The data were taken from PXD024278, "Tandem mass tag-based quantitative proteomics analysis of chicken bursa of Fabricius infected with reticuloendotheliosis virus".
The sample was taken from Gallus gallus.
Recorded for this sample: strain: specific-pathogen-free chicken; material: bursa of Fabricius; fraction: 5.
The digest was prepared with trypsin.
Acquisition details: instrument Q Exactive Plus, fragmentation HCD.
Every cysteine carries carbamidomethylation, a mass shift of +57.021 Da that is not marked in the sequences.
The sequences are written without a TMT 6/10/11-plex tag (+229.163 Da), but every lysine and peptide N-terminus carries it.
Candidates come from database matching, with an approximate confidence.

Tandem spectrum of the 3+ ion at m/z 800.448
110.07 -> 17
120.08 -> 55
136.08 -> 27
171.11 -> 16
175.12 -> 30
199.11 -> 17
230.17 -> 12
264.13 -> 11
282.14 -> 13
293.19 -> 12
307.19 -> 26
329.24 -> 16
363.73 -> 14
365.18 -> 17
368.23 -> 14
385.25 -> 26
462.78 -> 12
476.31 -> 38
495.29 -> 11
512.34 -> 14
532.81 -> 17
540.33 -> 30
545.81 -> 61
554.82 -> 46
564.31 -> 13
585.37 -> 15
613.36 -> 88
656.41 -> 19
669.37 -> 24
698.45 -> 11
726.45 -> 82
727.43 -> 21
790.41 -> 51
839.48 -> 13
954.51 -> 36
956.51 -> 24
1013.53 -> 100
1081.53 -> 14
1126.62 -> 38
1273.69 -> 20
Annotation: 175.12 [y1+ +R] | 385.25 [y3+ +PL] | 656.41 [y6+ +SAL] | 956.51 [y9+ +GNE] | 1013.53 [y10+ +G] | 1126.62 [y11+ +I] | 329.24 [b1+ +V] | 476.31 [b2+ +F] | 613.36 [b3+ +H] | 307.19 [b3++] | 726.45 [b4+ +L] | 462.78 [b6++ +PT] | 368.23 [y3-NH3+] | 554.82 [b8-H2O++] | 585.37 [a3+] | 698.45 [a4+] | 171.11 [int. IG] | 199.11 [int. PT] | 110.07 [imm. H] | 120.08 [imm. F] | 230.17 [whole tag]
Suggested sequence: VFHLPTTTFIGGNESALPLR
P(correct): 99%
Elemental formula: C108[13C]4H176N27[15N]O30; Calculated mass: 2398.3212 Da; Share of listed intensity explained: 63%; Bond coverage: 11 of 19; Protein's organism: Gallus gallus
Probably mixed in: GGPVEGLDFSEYQPELFER/3 at m/z 800.06, with 540.33 [b4+] | 564.31 [y4+] | 669.37 [b5+] | 790.41 [y6+] | 839.48 [b7+] | 954.51 [b8+] | 1081.53 [y8+]